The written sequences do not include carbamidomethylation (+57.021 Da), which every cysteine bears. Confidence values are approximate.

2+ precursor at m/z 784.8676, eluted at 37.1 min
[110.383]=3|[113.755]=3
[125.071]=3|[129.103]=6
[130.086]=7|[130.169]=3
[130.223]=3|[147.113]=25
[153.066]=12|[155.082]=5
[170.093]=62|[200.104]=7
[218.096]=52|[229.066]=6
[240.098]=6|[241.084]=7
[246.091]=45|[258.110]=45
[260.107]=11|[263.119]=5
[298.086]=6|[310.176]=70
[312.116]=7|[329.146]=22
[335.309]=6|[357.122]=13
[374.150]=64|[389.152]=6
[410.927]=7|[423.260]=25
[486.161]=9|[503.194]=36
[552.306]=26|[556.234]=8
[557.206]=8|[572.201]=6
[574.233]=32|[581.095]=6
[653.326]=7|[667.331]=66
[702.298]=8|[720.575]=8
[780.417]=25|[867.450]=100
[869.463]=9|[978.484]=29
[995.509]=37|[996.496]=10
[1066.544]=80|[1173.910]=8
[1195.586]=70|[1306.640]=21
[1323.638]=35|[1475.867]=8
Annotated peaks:
m/z 147.113: y1
m/z 310.176: y2
m/z 423.260: y3
m/z 552.306: y4
m/z 667.331: y5
m/z 780.417: y6
m/z 867.450: y7
m/z 995.509: y8
m/z 1066.544: y9
m/z 1195.586: y10
m/z 1323.638: y11
m/z 246.091: b2
m/z 374.150: b3
m/z 503.194: b4
m/z 574.233: b5
m/z 702.298: b6
m/z 129.103: y1-H2O
m/z 130.086: y1-NH3
m/z 978.484: y8-NH3
m/z 653.326: y11-H2O++
m/z 229.066: b2-NH3
m/z 357.122: b3-NH3
m/z 486.161: b4-NH3
m/z 557.206: b5-NH3
m/z 218.096: a2
m/z 200.104: int(AQ)
m/z 240.098: int(QE-H2O)
m/z 258.110: int(QE)
m/z 260.107: int(MQ)
m/z 329.146: int(QEA)
m/z 389.152: int(MQE)
Candidates:
1) NMQEAQSIDEIYK (confident)
Mods: none
Molecular formula: C66H105N17O25S
Matched intensity: 82%
Source protein: COP9 signalosome complex subunit 5 (COPS5, Q92905)
Organism: Homo sapiens
Observed mass: 1567.721 Da

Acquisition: Species: Homo sapiens. MS2 fragmentation method: HCD.